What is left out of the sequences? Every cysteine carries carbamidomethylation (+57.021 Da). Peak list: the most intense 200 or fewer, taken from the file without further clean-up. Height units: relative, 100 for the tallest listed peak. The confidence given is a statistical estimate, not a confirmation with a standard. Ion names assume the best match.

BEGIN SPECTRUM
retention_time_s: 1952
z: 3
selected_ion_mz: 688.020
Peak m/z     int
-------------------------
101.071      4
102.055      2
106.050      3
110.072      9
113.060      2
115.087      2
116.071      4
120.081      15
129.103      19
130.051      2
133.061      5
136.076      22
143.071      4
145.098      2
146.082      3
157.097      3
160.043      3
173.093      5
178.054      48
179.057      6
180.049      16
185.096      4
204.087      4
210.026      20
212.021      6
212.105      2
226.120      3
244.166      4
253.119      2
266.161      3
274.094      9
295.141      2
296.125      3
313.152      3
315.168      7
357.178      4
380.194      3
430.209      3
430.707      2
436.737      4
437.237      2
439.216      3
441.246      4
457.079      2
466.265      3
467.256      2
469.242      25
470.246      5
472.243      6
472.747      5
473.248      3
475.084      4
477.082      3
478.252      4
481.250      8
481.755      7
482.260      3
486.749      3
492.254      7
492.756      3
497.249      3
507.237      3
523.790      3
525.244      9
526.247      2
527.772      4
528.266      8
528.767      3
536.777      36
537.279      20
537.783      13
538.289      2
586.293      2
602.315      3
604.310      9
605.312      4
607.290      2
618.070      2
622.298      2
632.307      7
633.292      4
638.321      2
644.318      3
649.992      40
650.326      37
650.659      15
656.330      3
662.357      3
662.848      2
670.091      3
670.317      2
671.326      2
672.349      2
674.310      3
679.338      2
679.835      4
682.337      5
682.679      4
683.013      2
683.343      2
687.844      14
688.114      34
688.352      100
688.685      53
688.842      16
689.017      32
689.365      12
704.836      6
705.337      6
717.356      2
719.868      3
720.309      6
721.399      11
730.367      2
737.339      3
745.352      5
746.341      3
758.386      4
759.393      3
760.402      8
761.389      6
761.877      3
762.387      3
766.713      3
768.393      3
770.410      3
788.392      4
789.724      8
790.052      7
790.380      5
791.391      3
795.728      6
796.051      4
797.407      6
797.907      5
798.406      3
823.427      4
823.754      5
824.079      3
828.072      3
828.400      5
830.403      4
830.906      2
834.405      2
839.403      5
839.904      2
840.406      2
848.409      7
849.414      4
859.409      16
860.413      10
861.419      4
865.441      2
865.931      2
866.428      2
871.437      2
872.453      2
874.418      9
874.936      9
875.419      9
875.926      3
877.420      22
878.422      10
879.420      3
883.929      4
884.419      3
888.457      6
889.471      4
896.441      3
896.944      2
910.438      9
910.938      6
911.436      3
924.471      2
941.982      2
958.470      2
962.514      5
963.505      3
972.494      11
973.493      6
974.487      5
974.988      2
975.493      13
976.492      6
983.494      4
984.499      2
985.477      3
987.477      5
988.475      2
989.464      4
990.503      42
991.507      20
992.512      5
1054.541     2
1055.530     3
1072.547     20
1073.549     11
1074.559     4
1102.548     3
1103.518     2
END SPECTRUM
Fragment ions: 315.168 = y3 +PQA, 469.242 = y5 +PG, 632.307 = y6 +Y, 760.402 = y7 +K, 888.457 = y8 +Q, 975.493 = y9 +S, 1072.547 = y10 +P, 536.777 = y10 2+, 672.349 = y13 2+ +ASL, 173.093 = b2 +AT, 525.244 = b5 +NTH, 622.298 = b6 +P, 877.420 = b9 +PAS, 439.216 = b9 2+, 990.503 = b10 +L, 797.407 = b15 2+, 871.437 = y8-NH3, 958.470 = y9-NH3, 1054.541 = y10-H2O, 1055.530 = y10-NH3, 527.772 = y10-H2O 2+, 528.266 = y10-NH3 2+, 507.237 = b5-H2O, 859.409 = b9-H2O, 430.209 = b9-H2O 2+, 972.494 = b10-H2O, 486.749 = b10-H2O 2+, 865.441 = b17-H2O 2+, 865.931 = b17-NH3 2+, 145.098 = a2, 497.249 = a5, 962.514 = a10, 682.337 = p-NH3 3+, 295.141 = PSQ-H2O internal, 313.152 = PSQ internal, 380.194 = PGPQ internal, 441.246 = PSQK internal, 466.265 = PPASL internal, 604.310 = PSQKY internal, 101.071 = imm Q, 110.072 = imm H, 136.076 = imm Y, 430.707 = b9-H2O 2+ 13C, 470.246 = y5 13C, 526.247 = b5 13C, 528.767 = y10-NH3 2+ 13C, 537.279 = y10 2+ 13C, 537.783 = y10 2+ 13C2, 538.289 = y10 2+ 13C3, 605.312 = PSQKY internal 13C, 797.907 = b15 2+ 13C, 798.406 = b15 2+ 13C2, 860.413 = b9-H2O 13C, 861.419 = b9-H2O 13C2, 866.428 = b17-NH3 2+ 13C, 878.422 = b9 13C, 879.420 = b9 13C2, 973.493 = b10-H2O 13C, 976.492 = y9 13C, 991.507 = b10 13C, 992.512 = b10 13C2, 1073.549 = y10 13C, 1074.559 = y10 13C2
Proposed peptides: {"ATNTHPPASLPSQKYPGPQA": "99%"}
Modifications: none
Monoisotopic mass: 2061.0280 Da
Organism: Homo sapiens
Stretches of unproven order: A1-T2, N3-H5, A8-S9, P16-G17, P18-A20

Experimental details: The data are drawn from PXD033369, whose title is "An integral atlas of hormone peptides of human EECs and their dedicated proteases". The sample material stems from Homo sapiens. Sample details: genotype: wild type. Enzyme: none (no digestion step). Spectra from Orbitrap Exploris 480.